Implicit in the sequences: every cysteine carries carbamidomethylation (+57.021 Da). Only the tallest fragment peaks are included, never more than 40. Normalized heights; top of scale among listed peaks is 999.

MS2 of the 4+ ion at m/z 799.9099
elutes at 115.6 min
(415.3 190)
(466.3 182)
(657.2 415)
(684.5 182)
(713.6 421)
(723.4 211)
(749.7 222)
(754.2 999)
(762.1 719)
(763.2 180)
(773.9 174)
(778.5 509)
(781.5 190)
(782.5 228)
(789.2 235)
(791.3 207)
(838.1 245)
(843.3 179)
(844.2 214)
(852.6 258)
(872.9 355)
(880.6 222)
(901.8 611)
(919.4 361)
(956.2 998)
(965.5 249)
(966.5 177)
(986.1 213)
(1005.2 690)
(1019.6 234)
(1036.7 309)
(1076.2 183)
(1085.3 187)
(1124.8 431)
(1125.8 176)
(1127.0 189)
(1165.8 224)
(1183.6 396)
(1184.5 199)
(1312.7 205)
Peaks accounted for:
684.5 y6
713.6 y12 2+
762.1 y13 2+
843.3 y14 2+
1019.6 y17 2+
1076.2 y18 2+
1127.0 y19 2+
1183.6 y20 2+
789.2 y20 3+
872.9 y22 3+
901.8 y23 3+
956.2 y24 3+
1005.2 y25 3+
838.1 b14 2+
1124.8 b19 2+
Best hit: SPFYSHLITLTNHYPFTLDEK[Label:13C(6)15N(2)]DATIEK[Label:13C(6)15N(2)] 0.99
Modified residues: a heavy SILAC label on K21 and a heavy SILAC label on K27
Monoisotopic mass: 3195.6099 Da
Matched intensity: 48%
Bond coverage: 13 of 26
From protein: Lipoteichoic acid synthase (ltaS, Q99VQ4)
Position in protein: 404-430
Protein's organism: Staphylococcus aureus

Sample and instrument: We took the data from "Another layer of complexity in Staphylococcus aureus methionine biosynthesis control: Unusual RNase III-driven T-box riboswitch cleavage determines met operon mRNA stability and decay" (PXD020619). The sample comes from Staphylococcus aureus subsp. aureus str. Newman. The proteins had been digested by trypsin. The method of fragmentation was CID. Fragment tolerance: 0.5 m/z.